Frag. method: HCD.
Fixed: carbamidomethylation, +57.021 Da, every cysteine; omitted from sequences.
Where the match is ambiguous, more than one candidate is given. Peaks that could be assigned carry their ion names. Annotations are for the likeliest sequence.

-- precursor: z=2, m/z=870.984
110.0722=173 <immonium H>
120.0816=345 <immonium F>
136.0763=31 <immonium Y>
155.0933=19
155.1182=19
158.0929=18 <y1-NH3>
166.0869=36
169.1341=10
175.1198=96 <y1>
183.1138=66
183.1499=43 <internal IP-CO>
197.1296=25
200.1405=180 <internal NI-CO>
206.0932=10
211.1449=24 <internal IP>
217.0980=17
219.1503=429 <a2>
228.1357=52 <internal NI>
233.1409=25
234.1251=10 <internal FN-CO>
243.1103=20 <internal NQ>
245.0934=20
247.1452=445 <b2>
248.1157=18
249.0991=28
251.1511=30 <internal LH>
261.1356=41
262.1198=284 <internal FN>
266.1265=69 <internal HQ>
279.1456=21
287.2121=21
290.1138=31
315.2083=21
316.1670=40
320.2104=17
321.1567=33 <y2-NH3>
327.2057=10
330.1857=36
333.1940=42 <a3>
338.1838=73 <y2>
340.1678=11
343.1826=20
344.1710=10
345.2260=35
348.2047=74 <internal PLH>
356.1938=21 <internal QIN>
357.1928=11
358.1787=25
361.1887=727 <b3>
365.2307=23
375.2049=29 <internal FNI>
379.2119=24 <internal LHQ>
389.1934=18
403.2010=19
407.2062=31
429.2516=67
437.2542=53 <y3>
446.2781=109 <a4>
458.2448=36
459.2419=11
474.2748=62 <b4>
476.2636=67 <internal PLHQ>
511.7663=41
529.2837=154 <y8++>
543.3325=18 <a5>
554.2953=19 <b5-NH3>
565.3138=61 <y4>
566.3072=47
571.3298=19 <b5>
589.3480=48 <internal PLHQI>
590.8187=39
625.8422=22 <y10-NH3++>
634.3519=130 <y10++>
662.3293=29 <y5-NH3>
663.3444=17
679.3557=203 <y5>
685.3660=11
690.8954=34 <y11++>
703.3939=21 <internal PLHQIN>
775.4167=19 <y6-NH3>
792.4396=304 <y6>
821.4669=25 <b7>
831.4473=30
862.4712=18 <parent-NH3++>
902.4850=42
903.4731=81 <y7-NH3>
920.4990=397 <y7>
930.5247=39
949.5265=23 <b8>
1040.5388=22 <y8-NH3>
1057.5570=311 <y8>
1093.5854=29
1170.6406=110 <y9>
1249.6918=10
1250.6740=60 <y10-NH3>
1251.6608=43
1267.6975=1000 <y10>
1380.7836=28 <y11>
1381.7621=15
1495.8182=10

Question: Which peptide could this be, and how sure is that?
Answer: VFNIPLHQINQVYR (99%)

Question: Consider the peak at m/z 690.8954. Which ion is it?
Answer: You are looking at y11++ at m/z 690.8954, which corresponds to the last 11 residues (IPLHQINQVYR), charge 2+.